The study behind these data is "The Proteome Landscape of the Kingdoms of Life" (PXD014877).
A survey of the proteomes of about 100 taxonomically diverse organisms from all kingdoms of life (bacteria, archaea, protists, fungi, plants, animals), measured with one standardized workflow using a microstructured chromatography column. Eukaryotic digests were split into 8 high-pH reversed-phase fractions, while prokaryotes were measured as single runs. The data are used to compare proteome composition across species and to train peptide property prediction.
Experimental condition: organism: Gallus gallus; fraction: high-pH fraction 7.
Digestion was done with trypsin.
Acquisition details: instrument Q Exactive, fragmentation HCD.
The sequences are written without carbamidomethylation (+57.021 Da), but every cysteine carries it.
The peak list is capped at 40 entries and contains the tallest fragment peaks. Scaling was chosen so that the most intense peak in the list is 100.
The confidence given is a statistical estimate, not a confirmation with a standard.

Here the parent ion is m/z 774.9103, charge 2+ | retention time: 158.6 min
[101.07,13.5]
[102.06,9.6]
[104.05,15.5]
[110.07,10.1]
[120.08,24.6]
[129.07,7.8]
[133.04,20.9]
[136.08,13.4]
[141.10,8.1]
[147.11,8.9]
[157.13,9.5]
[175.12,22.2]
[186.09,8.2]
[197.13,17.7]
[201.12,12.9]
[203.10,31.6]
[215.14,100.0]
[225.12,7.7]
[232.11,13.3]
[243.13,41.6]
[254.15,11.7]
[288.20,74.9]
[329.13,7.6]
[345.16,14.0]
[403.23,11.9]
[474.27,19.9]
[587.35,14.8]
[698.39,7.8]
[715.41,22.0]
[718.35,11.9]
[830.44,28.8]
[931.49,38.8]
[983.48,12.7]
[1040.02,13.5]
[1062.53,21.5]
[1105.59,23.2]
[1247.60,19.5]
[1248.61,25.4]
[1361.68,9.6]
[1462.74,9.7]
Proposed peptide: ALCVDQLDVFLQK [90%]
Modifications: only the fixed ones
Elemental formula: C69H113N17O21S
Theoretical neutral mass: 1547.8018 Da
Intensity explained: 14%
Cleavages seen: 3 of 12
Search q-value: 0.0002
Protein: RNA-binding protein 26 (RBM26, A0A1D5NWP6)
Position in protein: 51-63
Organism: Gallus gallus
Observed mass: 1547.806 Da
Residues the ladder does not order: A1-C3, D5-Q12
Fragment ions:
[101.07,13.5] (immonium Q)
[102.06,9.6] (unassigned)
[104.05,15.5] (unassigned)
[110.07,10.1] (unassigned)
[120.08,24.6] (immonium F)
[129.07,7.8] (unassigned)
[133.04,20.9] (immonium C(cam))
[136.08,13.4] (unassigned)
[141.10,8.1] (unassigned)
[147.11,8.9] (y1)
[157.13,9.5] (a2)
[175.12,22.2] (unassigned)
[186.09,8.2] (unassigned)
[197.13,17.7] (unassigned)
[201.12,12.9] (unassigned)
[203.10,31.6] (unassigned)
[215.14,100.0] (unassigned)
[225.12,7.7] (unassigned)
[232.11,13.3] (unassigned)
[243.13,41.6] (unassigned)
[254.15,11.7] (unassigned)
[288.20,74.9] (unassigned)
[329.13,7.6] (unassigned)
[345.16,14.0] (b3)
[403.23,11.9] (unassigned)
[474.27,19.9] (unassigned)
[587.35,14.8] (unassigned)
[698.39,7.8] (unassigned)
[715.41,22.0] (unassigned)
[718.35,11.9] (unassigned)
[830.44,28.8] (unassigned)
[931.49,38.8] (unassigned)
[983.48,12.7] (unassigned)
[1040.02,13.5] (unassigned)
[1062.53,21.5] (unassigned)
[1105.59,23.2] (y9)
[1247.60,19.5] (unassigned)
[1248.61,25.4] (unassigned)
[1361.68,9.6] (unassigned)
[1462.74,9.7] (unassigned)